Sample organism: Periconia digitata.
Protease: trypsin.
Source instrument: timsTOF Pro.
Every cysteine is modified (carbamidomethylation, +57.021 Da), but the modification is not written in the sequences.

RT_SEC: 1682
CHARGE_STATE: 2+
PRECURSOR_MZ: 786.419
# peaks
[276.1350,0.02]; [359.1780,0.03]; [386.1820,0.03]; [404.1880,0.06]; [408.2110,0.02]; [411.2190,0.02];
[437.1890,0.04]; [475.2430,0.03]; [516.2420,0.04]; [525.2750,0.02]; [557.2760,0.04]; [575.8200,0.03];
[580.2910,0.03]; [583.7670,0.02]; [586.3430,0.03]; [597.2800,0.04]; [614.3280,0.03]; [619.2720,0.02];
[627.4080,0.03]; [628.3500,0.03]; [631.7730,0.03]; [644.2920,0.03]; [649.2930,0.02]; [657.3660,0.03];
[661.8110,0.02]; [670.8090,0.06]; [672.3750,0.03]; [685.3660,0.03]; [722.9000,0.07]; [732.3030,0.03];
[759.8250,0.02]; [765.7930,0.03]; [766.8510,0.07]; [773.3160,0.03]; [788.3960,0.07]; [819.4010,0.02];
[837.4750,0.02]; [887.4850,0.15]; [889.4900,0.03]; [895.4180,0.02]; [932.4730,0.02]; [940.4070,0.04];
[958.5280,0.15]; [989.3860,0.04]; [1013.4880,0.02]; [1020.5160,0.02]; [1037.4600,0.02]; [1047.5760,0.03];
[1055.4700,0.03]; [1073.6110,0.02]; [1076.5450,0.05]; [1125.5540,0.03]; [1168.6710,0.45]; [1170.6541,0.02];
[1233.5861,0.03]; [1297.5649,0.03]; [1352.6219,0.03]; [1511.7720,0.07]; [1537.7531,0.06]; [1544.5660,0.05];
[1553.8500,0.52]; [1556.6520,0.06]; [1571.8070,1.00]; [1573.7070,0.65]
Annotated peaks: 887.4850 is y(8), 958.5280 is y(9) +A, 1168.6710 is y(11) +PI, 276.1350 is b(2) +QF, 404.1880 is b(4) +GA, 614.3280 is b(6) +PI, 685.3660 is b(7) +A, 386.1820 is b(4)-H2O, 657.3660 is a(7)
Proposed sequence: QFGAPIATNQLVQGK
Confidence: fairly confident, 90%
Calculated mass: 1570.8467 Da
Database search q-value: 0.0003
From protein: Isovaleryl-CoA dehydrogenase (PDIGIT_LOCUS2836, A0A9W4XFI0)
Species: Periconia digitata
Residues whose order the peaks leave open: Q1-F2, G3-A4, P5-I6, T8-K15